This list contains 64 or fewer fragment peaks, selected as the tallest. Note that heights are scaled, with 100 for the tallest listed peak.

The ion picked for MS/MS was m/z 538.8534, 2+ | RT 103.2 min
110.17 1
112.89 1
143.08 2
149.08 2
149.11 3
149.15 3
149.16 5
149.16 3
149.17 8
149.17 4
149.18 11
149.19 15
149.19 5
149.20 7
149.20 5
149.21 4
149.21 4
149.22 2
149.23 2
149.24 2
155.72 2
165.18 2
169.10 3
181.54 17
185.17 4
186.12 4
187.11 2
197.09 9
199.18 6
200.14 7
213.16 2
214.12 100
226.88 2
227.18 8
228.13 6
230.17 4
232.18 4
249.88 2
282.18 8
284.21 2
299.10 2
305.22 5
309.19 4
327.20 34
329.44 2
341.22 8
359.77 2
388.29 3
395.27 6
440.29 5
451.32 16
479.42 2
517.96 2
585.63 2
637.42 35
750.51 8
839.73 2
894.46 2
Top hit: VNLLVSK(+304.21) [0.80]
Measured neutral mass: 1075.692 Da
Assignments:
169.10 → internal VS-H2O
185.17 → internal LV-CO
186.12 → a2
187.11 → internal VS
197.09 → b2-NH3
199.18 → internal LL-CO
200.14 → internal NL-CO
213.16 → internal LV
214.12 → b2
227.18 → internal LL
228.13 → internal NL
305.22 → cleaved tag
309.19 → b3-H2O
327.20 → b3
341.22 → internal NLL
440.29 → b4
451.32 → y1
637.42 → y3
750.51 → y4

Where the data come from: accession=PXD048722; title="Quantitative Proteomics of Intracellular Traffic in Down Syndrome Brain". Biological source: Mus musculus. Experimental condition: strain: Ts65Dn x B6C3F1 offspring; material: cerebral cortex synaptic fraction; extract: Triton-insoluble synaptic fraction. Protease used: trypsin. For these measurements the instrument was Orbitrap Fusion.